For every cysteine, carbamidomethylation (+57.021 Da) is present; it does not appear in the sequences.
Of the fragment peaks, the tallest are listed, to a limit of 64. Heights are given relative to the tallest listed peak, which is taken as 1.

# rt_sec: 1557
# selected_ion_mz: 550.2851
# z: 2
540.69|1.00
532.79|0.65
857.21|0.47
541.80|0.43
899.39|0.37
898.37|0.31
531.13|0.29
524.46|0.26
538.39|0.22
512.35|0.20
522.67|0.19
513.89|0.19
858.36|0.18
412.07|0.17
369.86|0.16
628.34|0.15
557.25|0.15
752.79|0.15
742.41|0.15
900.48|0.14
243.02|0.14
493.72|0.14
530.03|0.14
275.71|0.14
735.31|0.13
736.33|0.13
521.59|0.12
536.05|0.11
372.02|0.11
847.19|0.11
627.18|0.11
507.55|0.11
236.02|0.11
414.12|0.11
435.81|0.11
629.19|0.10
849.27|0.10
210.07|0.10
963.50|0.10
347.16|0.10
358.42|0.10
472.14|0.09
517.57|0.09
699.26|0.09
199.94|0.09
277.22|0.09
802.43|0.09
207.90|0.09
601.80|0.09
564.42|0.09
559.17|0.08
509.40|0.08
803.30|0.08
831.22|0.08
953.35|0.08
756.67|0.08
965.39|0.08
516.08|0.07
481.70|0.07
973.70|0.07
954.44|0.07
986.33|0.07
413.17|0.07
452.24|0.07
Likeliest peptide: IEDNAPIAEK, probability 99%
Modified residues: none; Intensity explained: 18%; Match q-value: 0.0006; Observed mass: 1098.556 Da; Stretches of unproven order: P6-I7, A8-E9
Peak assignments: 243.02 (b2) | 347.16 (y3) | 472.14 (b4) | 493.72 (y9++) | 557.25 (y5) | 628.34 (y6) | 735.31 (b7-H2O) | 742.41 (y7) | 857.21 (y8) | 858.36 (y8 isotope) | 953.35 (b9) | 986.33 (y9)

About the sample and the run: Proteins were digested with trypsin. MS/MS fragmentation: CID. MS2 resolution: low (0.5 m/z tolerance).